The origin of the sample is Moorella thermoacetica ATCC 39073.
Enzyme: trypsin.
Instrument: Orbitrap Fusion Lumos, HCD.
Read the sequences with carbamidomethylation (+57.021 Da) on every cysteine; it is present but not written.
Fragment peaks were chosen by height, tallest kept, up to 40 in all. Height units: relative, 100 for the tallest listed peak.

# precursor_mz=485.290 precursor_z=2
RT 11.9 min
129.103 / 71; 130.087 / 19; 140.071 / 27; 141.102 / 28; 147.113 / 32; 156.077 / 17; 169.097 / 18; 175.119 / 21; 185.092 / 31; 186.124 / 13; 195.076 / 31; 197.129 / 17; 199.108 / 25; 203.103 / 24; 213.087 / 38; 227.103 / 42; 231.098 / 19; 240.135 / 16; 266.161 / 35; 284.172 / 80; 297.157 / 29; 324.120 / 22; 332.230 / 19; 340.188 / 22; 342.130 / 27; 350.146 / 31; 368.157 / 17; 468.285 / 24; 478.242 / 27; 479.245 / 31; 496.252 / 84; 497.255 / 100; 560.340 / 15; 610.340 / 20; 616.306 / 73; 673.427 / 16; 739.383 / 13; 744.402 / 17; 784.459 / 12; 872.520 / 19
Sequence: PAQILDGKK, confident
Calculated mass: 968.5655 Da
Bonds covered: 6 of 8
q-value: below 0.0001
Measured neutral mass: 968.565 Da
Annotation: 129.103 is y(1)-H2O, 130.087 is y(1)-NH3, 141.102 is a(2), 147.113 is y(1), 169.097 is b(2), 297.157 is b(3), 332.230 is y(3), 560.340 is y(5), 673.427 is y(6), 784.459 is y(7)-NH3, 872.520 is y(8)